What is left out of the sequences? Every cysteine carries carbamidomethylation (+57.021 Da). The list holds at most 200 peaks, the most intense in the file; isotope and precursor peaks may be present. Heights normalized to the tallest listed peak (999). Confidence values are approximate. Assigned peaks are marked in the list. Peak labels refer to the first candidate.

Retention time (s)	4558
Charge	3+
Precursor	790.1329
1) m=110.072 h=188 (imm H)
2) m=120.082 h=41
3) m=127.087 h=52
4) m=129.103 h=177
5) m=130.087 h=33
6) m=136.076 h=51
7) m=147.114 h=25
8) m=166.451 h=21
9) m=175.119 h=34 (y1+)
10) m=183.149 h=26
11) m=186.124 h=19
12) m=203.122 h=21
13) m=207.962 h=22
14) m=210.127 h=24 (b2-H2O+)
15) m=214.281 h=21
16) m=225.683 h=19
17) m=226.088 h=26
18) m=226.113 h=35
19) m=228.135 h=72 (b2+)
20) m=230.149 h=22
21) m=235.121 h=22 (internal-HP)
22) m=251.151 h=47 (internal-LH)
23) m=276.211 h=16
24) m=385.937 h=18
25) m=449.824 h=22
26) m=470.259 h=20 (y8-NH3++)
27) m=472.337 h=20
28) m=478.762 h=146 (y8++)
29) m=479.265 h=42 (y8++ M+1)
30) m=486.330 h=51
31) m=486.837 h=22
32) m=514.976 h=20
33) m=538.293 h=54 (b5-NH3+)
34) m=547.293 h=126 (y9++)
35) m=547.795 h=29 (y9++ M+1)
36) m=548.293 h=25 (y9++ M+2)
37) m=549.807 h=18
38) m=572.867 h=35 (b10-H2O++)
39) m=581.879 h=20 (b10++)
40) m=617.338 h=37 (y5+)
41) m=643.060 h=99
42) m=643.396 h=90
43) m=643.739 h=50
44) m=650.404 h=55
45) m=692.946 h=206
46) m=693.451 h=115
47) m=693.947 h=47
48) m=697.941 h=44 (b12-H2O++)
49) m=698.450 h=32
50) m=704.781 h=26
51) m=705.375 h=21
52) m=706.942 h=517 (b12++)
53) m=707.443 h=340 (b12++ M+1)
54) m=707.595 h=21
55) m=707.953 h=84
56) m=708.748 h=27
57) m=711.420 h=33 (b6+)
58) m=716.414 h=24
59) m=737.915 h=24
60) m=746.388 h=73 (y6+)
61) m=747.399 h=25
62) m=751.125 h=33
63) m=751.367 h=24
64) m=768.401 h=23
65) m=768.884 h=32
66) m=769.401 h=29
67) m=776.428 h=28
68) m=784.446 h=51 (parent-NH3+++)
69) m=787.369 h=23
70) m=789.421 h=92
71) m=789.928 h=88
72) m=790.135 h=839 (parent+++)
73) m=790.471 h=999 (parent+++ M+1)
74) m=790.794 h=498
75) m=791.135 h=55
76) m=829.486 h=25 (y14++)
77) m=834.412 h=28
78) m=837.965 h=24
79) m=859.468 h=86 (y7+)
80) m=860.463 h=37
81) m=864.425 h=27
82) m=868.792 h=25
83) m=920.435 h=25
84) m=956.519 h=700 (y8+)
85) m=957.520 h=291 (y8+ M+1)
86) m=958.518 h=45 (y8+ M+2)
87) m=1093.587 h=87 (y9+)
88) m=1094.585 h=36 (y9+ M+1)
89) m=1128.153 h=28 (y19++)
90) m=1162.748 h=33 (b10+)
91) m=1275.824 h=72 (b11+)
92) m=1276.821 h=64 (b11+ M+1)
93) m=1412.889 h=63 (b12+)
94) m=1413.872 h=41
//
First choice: LNVDLRPLKILHPLENQTVR [99%]
Elemental formula: C106H182N32O29 | Explained intensity: 65% | Cleavages seen: 10 of 19 | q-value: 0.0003 | Source protein: Myosin-binding protein C, slow-type isoform X1 (MYBPC1, A0A6J0U5T7) | Location: 476-495 | Measured neutral mass: 2367.377 Da

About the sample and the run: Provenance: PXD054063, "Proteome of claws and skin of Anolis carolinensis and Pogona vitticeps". The study's record names Anolis carolinensis and Pogona vitticeps. Sample details: material: back skin. The protease here was trypsin. Peptides were fragmented with HCD and the spectra were recorded on Orbitrap Exploris 480.